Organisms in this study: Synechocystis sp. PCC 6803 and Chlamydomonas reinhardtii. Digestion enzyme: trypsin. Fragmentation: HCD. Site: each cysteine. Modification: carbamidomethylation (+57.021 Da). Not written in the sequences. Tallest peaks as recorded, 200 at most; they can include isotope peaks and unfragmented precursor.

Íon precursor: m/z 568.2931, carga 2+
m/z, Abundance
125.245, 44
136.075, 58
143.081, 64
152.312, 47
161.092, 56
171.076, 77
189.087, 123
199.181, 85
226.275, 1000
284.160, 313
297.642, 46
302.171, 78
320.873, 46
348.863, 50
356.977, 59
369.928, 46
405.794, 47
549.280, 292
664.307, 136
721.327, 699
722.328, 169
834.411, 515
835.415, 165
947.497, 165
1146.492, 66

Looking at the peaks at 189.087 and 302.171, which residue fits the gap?
Peak-to-peak difference 113.084; matches leucine or isoleucine (L/I), residue mass 113.084.

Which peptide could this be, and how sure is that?
STIIGDTLCR (99%)

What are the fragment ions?
549.280 (y4) | 664.307 (y5 +D) | 721.327 (y6 +G) | 834.411 (y7 +I) | 947.497 (y8 +I) | 189.087 (b2 +ST) | 302.171 (b3 +I) | 171.076 (b2-18) | 284.160 (b3-18) | 161.092 (a2) | 722.328 (y6 M+1) | 835.415 (y7 M+1)

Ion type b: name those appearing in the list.
b2 and b3.